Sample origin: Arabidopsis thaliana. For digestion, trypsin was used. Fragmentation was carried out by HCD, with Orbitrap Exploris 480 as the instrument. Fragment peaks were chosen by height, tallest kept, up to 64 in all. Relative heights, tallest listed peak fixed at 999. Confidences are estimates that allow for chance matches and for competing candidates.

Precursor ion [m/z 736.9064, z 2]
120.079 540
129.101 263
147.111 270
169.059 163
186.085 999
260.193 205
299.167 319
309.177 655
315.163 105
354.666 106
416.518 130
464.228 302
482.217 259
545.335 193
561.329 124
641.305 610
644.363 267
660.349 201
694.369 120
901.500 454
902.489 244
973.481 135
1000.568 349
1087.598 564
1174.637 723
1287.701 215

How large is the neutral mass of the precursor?
1471.798 Da, found by subtracting 1.00728 from the m/z and multiplying the difference by 2.

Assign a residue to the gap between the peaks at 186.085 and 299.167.
A residue mass of 113.084, that of leucine or isoleucine (L/I), matches the observed gap of 113.082.

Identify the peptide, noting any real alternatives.
ANLSSVQIDRELK (near certain)

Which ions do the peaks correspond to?
ion	m/z
y1-H2O	129.101
y1	147.111
b2-NH3	169.059
b2	186.085
y2	260.193
b3	299.167
NLS internal	315.163
y4	545.335
y11(2+)	644.363
y7	901.500
y8	1000.568
y9	1087.598
y10	1174.637
y11	1287.701

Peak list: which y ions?
y1, y2, y4, y7, y8, y9, y10 and y11.

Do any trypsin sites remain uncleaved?
Yes, 1; the enzyme did not cut after R10.

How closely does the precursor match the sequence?
The expected m/z is 736.9070, making the error -0.8 ppm.

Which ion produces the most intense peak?
The identity of the m/z 186.085 peak is b2: the first 2 residues (AN), charge 1+.